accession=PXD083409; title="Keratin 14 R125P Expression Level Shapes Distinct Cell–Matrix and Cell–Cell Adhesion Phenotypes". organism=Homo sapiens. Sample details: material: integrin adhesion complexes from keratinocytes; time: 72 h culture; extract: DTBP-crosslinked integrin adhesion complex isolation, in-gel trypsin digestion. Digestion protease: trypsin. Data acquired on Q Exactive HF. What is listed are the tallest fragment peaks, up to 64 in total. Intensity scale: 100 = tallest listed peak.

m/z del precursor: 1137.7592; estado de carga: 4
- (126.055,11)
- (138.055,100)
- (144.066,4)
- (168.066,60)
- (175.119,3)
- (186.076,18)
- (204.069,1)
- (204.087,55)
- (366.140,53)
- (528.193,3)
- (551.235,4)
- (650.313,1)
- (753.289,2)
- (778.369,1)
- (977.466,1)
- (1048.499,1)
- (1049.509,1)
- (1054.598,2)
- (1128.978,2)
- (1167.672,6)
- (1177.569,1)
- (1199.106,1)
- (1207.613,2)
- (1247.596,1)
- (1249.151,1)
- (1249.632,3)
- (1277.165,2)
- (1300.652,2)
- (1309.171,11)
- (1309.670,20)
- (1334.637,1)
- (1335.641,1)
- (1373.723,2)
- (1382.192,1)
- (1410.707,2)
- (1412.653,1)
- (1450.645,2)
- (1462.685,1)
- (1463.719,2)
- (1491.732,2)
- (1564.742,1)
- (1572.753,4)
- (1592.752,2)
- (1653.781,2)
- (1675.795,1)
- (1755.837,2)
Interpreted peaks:
  175.119 y1 +R
  551.235 y4 +NM(ox)D
  753.289 y6 +SD
  1054.598 b9
  1167.672 b10 +L
  138.055 ox HexNAc fragment
  144.066 ox HexNAc fragment
  168.066 ox HexNAc-2H2O
  186.076 ox HexNAc-H2O
  204.087 ox HexNAc
  366.140 ox HexHexNAc
  528.193 ox Hex2HexNAc
  1207.613 Y0^2+
  1309.171 Y1^2+
  1382.192 Y1+Fuc^2+
  1410.707 Y2^2+
  1491.732 Y3^2+
  1572.753 Y4^2+
  1653.781 Y5^2+
  1309.670 Y1^2+ 13C
Leading candidate: KIESINQQLLPLGN(HexNAc5Hex6Fuc1)ISDNM(ox)DR
Est. probability: 90%
Alternatives: none found
Mods: an N-glycan of composition HexNAc5Hex6Fuc1 on N14 and oxidation on M19
Precursor mass error: +1.9 ppm
Explained intensity: 88%
From protein: Laminin subunit alpha-3 (LAMA3, Q16787)
Position in protein: 2352-2372
Species: Homo sapiens
Measured neutral mass: 4547.008 Da
Residues whose order the peaks leave open: K1-L9, P11-I15, S16-D17, N18-D20